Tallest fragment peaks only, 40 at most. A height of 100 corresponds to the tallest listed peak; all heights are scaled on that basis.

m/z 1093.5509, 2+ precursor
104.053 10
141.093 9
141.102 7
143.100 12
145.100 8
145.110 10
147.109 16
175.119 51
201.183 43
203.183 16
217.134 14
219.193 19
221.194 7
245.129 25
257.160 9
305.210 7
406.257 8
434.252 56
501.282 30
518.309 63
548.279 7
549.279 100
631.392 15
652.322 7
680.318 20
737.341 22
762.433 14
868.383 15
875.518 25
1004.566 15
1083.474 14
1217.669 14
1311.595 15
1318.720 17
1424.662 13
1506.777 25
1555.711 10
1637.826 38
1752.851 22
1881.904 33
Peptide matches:
  [iTRAQ8plex]-EDMGMTNVELMIPFVR (almost certain)
Precursor error: -0.7 ppm | Matched intensity: 78% | Bond coverage: 13 of 15 | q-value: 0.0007 | Measured neutral mass: 2185.087 Da
Peak labels: 175.119 y1, 518.309 y4, 631.392 y5, 762.433 y6, 875.518 y7, 1004.566 y8, 1217.669 y10, 1318.720 y11, 1506.777 y13, 1637.826 y14, 1752.851 y15, 434.252 b1, 549.279 b2, 680.318 b3, 737.341 b4, 868.383 b5, 1083.474 b7, 1311.595 b9, 1424.662 b10, 1555.711 b11, 257.160 y2-NH3, 501.282 y4-NH3, 406.257 a1, 652.322 a3, 217.134 PF-CO internal, 245.129 PF internal, 104.053 imm(M), 305.210 whole tag

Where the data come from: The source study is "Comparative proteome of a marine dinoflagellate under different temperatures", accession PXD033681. The sample originates from Prorocentrum donghaiense. The peptides result from digestion with trypsin. Instrument used: Q Exactive. Fragmentation used: HCD.